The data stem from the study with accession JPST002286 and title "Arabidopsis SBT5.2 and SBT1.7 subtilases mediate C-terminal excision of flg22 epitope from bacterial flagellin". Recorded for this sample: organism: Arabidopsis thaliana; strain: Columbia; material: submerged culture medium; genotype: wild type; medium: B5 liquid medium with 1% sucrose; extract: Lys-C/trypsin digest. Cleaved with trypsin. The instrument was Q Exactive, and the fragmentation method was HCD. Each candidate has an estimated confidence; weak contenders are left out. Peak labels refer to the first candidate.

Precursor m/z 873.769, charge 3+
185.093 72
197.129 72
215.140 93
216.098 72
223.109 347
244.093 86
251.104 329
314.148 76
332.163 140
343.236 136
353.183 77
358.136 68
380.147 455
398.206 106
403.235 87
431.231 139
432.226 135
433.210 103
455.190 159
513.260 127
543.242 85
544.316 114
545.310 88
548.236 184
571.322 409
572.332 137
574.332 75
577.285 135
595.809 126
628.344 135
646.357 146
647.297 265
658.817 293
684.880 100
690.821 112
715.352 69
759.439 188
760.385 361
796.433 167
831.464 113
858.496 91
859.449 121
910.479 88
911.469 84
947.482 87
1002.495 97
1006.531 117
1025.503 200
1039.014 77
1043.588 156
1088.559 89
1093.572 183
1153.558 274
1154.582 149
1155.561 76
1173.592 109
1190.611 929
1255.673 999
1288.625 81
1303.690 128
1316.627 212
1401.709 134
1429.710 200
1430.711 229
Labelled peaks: 433.210 is y4; 548.236 is y5 +D; 647.297 is y6 +V; 760.385 is y7 +I; 859.449 is y8 +V; 1006.531 is y9 +F; 1190.611 is y11 +PS; 595.809 is y11²⁺; 1303.690 is y12 +L; 215.140 is b2 +TL; 571.322 is b5 +RAE; 796.433 is b8 +PGA; 910.479 is b9 +N; 1025.503 is b10 +D; 513.260 is b10²⁺; 1153.558 is b11 +Q; 577.285 is b11²⁺; 1316.627 is b12 +Y; 658.817 is b12²⁺; 1429.710 is b13 +L; 715.352 is b13²⁺; 1173.592 is y11-NH3; 197.129 is b2-H2O; 1288.625 is a12; 1401.709 is a13; 185.093 is internal PS; 216.098 is internal DQ-CO; 244.093 is internal DQ; 314.148 is internal PSF-H2O; 332.163 is internal PSF; 358.136 is internal NDQ; 431.231 is internal PSFV; 455.190 is internal PGAND; 544.316 is internal PSFVI; 1430.711 is b13 iso1
Possible identities:
  TLRAEPGANDQYLPSFVIVDDNGK (prob. 0.99)
Monoisotopic mass: 2618.2976 Da; Matched intensity: 55%; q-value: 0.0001